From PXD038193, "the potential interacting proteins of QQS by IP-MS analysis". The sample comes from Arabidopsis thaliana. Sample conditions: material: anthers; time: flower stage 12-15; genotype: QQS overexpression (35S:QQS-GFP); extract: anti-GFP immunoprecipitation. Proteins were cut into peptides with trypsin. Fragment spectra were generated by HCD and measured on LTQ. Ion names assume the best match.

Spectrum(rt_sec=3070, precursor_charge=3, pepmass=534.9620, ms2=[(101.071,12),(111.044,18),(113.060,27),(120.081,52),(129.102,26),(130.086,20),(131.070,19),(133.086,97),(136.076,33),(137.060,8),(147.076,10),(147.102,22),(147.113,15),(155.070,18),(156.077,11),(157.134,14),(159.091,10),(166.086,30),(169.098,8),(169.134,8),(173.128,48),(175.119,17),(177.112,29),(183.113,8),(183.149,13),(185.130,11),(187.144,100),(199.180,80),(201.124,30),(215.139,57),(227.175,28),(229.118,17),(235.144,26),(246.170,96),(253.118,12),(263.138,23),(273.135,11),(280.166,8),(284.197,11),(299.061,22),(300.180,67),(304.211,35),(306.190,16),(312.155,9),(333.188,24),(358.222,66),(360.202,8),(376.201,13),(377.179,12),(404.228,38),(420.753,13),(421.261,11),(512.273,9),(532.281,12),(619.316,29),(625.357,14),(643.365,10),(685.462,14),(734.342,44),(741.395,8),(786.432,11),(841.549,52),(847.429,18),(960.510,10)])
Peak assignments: 175.12 y1 +R; 333.19 y3 +AS; 404.23 y4 +A; 532.28 y5 +Q; 619.32 y6 +S; 734.34 y7 +D; 847.43 y8 +L; 960.51 y9 +L; 215.14 b2 +TL; 643.37 b6; 625.36 b6-H2O; 187.14 a2; 101.07 Imm-Q
Likeliest peptide: TLLDTVLLDSQAASR
ID confidence: confident
Other possibilities: none close
Modified residues: none; Calculated mass: 1601.8625 Da; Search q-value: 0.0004; Neutral mass: 1601.864 Da; Stretches of unproven order: T1-L2, L3-V6, A13-S14